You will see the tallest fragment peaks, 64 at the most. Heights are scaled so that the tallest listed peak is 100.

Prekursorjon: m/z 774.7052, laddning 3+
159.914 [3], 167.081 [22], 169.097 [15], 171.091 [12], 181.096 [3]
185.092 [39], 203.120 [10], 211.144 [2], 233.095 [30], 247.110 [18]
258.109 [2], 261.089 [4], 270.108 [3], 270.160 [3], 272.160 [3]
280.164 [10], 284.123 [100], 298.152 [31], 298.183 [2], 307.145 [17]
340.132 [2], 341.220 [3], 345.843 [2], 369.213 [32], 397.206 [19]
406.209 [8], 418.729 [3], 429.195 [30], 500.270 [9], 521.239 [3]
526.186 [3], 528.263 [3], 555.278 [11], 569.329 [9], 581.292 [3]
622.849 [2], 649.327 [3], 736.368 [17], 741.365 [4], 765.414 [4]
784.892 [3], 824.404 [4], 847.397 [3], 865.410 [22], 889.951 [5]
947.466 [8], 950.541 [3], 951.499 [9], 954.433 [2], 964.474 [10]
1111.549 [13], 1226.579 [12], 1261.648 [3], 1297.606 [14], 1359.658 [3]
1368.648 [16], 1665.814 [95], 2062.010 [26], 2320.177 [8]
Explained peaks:
- 307.145: y2 +C[Carbamidomethyl]K
- 406.209: y3 +V
- 521.239: y4 +D
- 649.327: y5 +K
- 736.368: y6 +S
- 865.410: y7 +E
- 964.474: y8 +V
- 1111.549: y9 +F
- 1226.579: y10 +D
- 1297.606: y11 +A
- 1368.648: y12 +A
- 741.365: y13^2 +L
- 784.892: y14^2 +S
- 1665.814: y15 +P
- 889.951: y16^2 +L
- 947.466: y17^2 +D
- 2062.010: y19 +PA
- 261.089: b2 +EM
- 847.397: y7-18
- 824.404: y15-18^2
- 340.132: b3-18
- 233.095: a2
- 167.081: int(PS-18)
- 169.097: int(PA)
- 185.092: int(PS)
- 211.144: int(LP)
- 258.109: int(AAD)
- 272.160: int(SLA)
- 284.123: int(PAD)
- 369.213: int(PSLA)
- 397.206: int(PADL)
- 555.278: int(PSLAAD)
- 581.292: int(PADLPS)
What it could be: {"EMPADLPSLAADFVESKDVC[Carbamidomethyl]K": "99%"}
Modified residues: carbamidomethylation on C20
Precursor mass error: +0.8 ppm
Protein match: Albumin (ALB, P02768)
Residues: 321-341
Taxon: Homo sapiens
Measured neutral mass: 2321.094 Da

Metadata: Material from Homo sapiens was analysed. Cleavage enzyme: trypsin. For these measurements the instrument was Q Exactive. These are deconvoluted peaks, so an ion of higher charge, the precursor included, can appear at its 1+ m/z.